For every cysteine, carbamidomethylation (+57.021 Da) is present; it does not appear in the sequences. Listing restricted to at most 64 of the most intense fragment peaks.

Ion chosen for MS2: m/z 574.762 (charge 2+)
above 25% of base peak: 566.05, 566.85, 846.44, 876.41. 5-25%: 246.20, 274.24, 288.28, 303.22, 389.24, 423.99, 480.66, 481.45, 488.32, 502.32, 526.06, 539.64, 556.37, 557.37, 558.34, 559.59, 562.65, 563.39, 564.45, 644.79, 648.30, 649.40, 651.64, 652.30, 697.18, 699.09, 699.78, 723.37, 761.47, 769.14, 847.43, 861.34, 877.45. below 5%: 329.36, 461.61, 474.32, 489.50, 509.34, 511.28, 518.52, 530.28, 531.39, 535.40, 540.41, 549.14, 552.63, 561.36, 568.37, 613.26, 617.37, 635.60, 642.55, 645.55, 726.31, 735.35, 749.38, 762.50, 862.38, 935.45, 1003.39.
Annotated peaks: 288.28 [y2] | 648.30 [y5] | 749.38 [y6] | 846.44 [y7] | 480.66 [y8(2+)] | 303.22 [b3] | 861.34 [b8] | 566.05 [precursor-H2O(2+)] | 649.40 [y5 iso1] | 847.43 [y7 iso1] | 862.38 [b8 iso1]
Assignment: MGNPTNMDIR (99%)
PTMs: none
Theoretical neutral mass: 1147.5114 Da
Matched intensity: 36%
Bond coverage: 5 of 9
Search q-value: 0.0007
Order not shown by the fragments: M1-G2, N6-D8, I9-R10

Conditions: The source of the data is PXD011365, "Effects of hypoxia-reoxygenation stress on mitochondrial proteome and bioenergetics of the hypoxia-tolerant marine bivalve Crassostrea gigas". The biological source of the sample is Magallana gigas. The peptides result from digestion with trypsin. MS2 resolution: low (0.5 m/z tolerance).